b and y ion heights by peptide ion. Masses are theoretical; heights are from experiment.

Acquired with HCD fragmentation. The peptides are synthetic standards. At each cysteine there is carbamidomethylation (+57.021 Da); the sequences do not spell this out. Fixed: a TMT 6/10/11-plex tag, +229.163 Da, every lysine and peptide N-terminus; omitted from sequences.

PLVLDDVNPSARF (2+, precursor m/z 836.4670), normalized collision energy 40
166.086	30	y(1)
322.187	100	y(2)
327.223	70	b(1)
393.224	80	y(3)
440.307	999	b(2)
480.257	20	y(4)
539.375	709	b(3)
577.309	370	y(5)
652.460	210	b(4)
691.352	110	y(6)
753.927	30	b(12)^2+
767.486	320	b(5)
790.421	929	y(7)
882.513	879	b(6)
905.448	639	y(8)
981.582	150	b(7)
1020.474	110	y(9)
1095.625	190	b(8)
1133.559	190	y(10)
1232.627	150	y(11)
1345.711	70	y(12)
1350.747	50	b(11)

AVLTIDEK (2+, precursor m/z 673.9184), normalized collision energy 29
301.207	440	b(1)
376.276	240	y(1)
400.276	519	b(2)
505.318	999	y(2)
513.360	480	b(3)
614.407	320	b(4)
620.345	320	y(3)
727.492	240	b(5)
733.429	240	y(4)
834.477	480	y(5)
842.518	959	b(6)
947.561	559	y(6)
971.561	200	b(7)
1046.630	360	y(7)

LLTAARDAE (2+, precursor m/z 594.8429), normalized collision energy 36
148.060	350	y(1)
219.098	150	y(2)
334.124	50	y(3)
343.254	709	b(1)
428.284	350	b(6)^2+
456.338	350	b(2)
485.798	999	b(7)^2+
521.316	250	b(8)^2+
557.386	240	b(3)
561.263	80	y(5)
628.423	450	b(4)
632.300	120	y(6)
699.460	300	b(5)
733.348	330	y(7)
846.432	599	y(8)